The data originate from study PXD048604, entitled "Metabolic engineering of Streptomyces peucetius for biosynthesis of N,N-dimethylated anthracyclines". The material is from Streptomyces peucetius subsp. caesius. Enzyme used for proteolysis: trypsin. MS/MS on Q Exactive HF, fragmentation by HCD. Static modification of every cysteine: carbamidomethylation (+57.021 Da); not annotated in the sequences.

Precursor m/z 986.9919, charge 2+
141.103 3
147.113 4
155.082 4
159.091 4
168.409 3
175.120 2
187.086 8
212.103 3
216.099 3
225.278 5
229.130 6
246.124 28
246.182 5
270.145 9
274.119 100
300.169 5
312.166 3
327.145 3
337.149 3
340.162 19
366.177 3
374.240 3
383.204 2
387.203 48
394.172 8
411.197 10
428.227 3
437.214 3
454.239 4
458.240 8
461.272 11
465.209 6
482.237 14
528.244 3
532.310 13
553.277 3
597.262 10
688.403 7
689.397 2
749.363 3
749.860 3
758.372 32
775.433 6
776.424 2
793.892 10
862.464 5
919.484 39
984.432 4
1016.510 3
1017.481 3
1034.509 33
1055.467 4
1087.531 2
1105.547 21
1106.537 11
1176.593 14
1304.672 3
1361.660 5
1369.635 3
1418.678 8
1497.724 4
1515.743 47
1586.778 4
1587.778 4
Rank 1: SWLAPGGQAAN[+0.9840]GSSGVASQVK - 99%
Modifications: deamidation on N11
Molecular formula: C84H133N25O30
Error: +2.1 ppm
Matched intensity: 82%
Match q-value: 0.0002
Protein: Phosphate-binding protein (pstS, A0ABY6I9Z3)
Location: 226-246
Taxon: Streptomyces peucetius
Residues the ladder does not order: S1-W2, G7-Q8, G15-V16
Peak identities:
y1 147.113
y2 246.182
y3 374.240
y4 461.272
y5 532.310
y7 688.403
y8 775.433
y9 862.464
y10 919.484
y11 1034.509
y12 1105.547
y12^2+ 553.277
y13 1176.593
y15 1361.660
y16 1418.678
y17 1515.743
y17^2+ 758.372
y18 1586.778
y18^2+ 793.892
b2 274.119
b3 387.203
b4 458.240
y11-18 1016.510
y11-17 1017.481
y12-18 1087.531
y17-18 1497.724
y17-18^2+ 749.363
y17-17^2+ 749.860
a2 246.124
PG internal 155.082
PGG internal 212.103
SQ internal 216.099
WL internal 300.169
PGGQ internal 340.162
PGGQA internal 411.197
PGGQAA internal 482.237
immonium W 159.091
y18 13C 1587.778